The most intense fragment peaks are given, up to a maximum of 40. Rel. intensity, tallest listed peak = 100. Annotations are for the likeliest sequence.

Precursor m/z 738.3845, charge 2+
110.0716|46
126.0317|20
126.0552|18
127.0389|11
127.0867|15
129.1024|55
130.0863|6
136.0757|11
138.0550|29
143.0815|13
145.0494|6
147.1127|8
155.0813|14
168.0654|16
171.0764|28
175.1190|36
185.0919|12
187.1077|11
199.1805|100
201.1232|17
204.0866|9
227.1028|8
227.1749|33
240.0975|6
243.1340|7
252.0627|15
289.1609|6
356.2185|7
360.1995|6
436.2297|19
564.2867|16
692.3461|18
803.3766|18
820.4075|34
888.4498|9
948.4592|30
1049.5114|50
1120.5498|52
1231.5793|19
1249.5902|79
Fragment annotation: 175.1190 -> y1; 199.1805 -> a2; 227.1749 -> b2; 243.1340 -> internal IE; 289.1609 -> y2; 356.2185 -> b3; 436.2297 -> y3; 564.2867 -> y4; 692.3461 -> y5; 803.3766 -> y6-NH3; 820.4075 -> y6; 948.4592 -> y7; 1049.5114 -> y8; 1120.5498 -> y9; 1231.5793 -> y10-H2O; 1249.5902 -> y10
Rank 1: LIEATQQQQFNR
Assignment confidence: 0.99
Modifications: none
Molecular formula: C63H102N20O21
Error: +1.1 ppm
Intensity explained: 57%
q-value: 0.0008
Protein's organism: Exaiptasia diaphana
Order not shown by the fragments: none

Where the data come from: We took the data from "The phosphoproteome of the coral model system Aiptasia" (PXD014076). The biological source of the sample is Exaiptasia diaphana. Digestion: trypsin. Fragments with a clear isotope pattern were recalculated as singly charged ions.